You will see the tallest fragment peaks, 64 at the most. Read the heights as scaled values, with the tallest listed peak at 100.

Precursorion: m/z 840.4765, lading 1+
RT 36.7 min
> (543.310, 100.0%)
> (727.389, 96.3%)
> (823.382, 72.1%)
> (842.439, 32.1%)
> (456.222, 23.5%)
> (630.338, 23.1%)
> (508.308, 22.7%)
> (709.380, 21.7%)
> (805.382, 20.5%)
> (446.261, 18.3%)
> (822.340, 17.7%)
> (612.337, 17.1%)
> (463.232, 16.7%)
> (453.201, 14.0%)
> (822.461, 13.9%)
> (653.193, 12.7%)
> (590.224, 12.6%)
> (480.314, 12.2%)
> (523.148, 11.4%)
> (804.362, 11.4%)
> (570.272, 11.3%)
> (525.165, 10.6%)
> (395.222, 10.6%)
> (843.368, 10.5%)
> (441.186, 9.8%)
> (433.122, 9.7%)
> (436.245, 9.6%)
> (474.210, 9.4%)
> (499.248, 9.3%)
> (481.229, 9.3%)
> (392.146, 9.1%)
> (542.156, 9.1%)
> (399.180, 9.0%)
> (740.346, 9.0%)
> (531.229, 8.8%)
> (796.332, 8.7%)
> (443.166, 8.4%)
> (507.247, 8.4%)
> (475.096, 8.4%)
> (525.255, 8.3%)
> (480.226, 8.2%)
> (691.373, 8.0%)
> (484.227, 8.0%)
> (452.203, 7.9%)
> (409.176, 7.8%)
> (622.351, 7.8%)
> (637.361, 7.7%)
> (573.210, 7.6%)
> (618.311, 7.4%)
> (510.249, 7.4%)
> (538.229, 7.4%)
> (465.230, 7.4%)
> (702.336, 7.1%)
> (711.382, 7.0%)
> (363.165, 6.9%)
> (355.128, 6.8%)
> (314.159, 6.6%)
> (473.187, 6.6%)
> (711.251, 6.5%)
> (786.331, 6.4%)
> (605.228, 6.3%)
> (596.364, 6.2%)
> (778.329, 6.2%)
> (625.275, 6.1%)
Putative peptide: IPSPIGGSL
Posterior probability: 60%
Next best: LPSPLKDA [35%]
Different peptides fit this precursor.
Measured neutral mass: 839.469 Da
Identified fragments, taking the likeliest candidate: b4 395.222 | y5 446.261 | a5 480.314 | b5 508.308 | y6 543.310 | y7-H2O 612.337 | b7 622.351 | y7 630.338 | b8-H2O 691.373 | b8 709.380 | y8 727.389 | prec-H2O 822.461

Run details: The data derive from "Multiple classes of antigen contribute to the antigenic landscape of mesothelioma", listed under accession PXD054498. The origin of the sample is Homo sapiens. Recorded for this sample: material: pleural effusion cells; clinical group: epithelioid malignant pleural mesothelioma; extract: HLA class I peptides (W6/32 immunoprecipitation). There was no protease digestion in this experiment. Mass spectrometer used: Bruker Daltonics timsTOF series.